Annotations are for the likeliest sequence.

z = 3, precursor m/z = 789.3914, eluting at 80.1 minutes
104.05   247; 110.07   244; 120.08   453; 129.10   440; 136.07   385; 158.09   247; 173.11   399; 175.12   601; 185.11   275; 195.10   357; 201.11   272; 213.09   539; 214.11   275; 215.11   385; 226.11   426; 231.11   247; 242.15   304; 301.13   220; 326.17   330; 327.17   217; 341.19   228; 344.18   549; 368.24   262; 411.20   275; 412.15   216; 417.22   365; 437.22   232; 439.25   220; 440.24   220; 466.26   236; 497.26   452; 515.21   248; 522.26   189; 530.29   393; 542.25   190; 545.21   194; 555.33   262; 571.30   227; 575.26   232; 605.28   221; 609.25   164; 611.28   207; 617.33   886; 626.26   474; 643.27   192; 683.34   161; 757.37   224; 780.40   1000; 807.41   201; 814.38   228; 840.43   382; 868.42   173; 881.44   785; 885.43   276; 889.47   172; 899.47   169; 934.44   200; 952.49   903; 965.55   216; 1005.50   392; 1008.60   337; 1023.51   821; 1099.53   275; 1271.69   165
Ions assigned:
- 104.05: imm(M)
- 136.07: imm(Y)
- 158.09: y1-17
- 175.12: y1
- 213.09: b2-18
- 215.11: y2-17
- 242.15: int IQ
- 326.17: b3-18
- 344.18: b3
- 417.22: y4
- 439.25: b4-18
- 617.33: y6
- 683.34: y13-17^2
- 780.40: y7
- 881.44: y8
- 885.43: b8
- 952.49: y9
- 1005.50: y10-18
- 1023.51: y10
- 1099.53: b10
Hits: {"ETLIQNGEVDMIAATYSINAGR": "high, 90%"}
Modifications: none | Chemical formula: C100H164N28O36S | Explained intensity: 45% | Protein: Glutamate-binding protein GluB (gluB, P48242) | Location: 102-123 | Organism: Corynebacterium glutamicum | Observed mass: 2365.152 Da

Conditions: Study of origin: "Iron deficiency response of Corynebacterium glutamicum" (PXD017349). Organism of origin: Corynebacterium glutamicum ATCC 13032. Enzymatic digestion was performed using trypsin. The measurements were made on TripleTOF 6600.